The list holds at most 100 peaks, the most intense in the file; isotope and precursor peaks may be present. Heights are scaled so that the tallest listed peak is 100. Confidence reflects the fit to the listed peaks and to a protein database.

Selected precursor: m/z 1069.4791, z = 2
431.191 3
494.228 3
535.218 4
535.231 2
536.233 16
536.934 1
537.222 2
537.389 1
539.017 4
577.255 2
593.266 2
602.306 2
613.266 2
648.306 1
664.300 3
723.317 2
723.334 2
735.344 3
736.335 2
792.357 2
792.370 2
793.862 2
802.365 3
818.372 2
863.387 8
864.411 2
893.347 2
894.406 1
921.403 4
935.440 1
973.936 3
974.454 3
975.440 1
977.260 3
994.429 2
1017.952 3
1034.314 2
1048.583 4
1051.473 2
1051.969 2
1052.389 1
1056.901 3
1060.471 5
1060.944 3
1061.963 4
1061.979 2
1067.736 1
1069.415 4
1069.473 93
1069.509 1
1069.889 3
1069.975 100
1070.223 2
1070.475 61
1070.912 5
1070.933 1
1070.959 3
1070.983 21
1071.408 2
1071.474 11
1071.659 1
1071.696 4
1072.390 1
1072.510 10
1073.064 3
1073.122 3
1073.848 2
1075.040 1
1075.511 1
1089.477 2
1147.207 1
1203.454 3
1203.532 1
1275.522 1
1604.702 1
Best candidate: PHESAAAQAPENEASLPSASSS [0.90]
Theoretical neutral mass: 2136.9560 Da | Share of listed intensity explained: 66% | Cleavages seen: 10 of 21 | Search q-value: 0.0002 | Stretches of unproven order: P1-A6, P10-E11, E13-A14, P17-S18, A19-S22
Labelled peaks: y6 535.231, b11-H2O^2+ 536.233, b6 593.266, y7 648.306, b7 664.300, y8 735.344, b8 792.370, b16-NH3^2+ 793.862, b16^2+ 802.365, b9 863.387, b18^2+ 894.406, b19-NH3^2+ 921.403, y10 935.440, precursor-H2O^2+ 1060.471, precursor^2+ 1069.473, precursor^2+ 13C 1069.975, precursor^2+ 13C2 1070.475, b11 1089.477, b12 1203.532

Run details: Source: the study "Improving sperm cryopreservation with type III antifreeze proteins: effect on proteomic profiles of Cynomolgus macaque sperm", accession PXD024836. Sample details: organism: Macaca fascicularis; material: sperm. Digestion enzyme: trypsin. Instrument used: timsTOF Pro.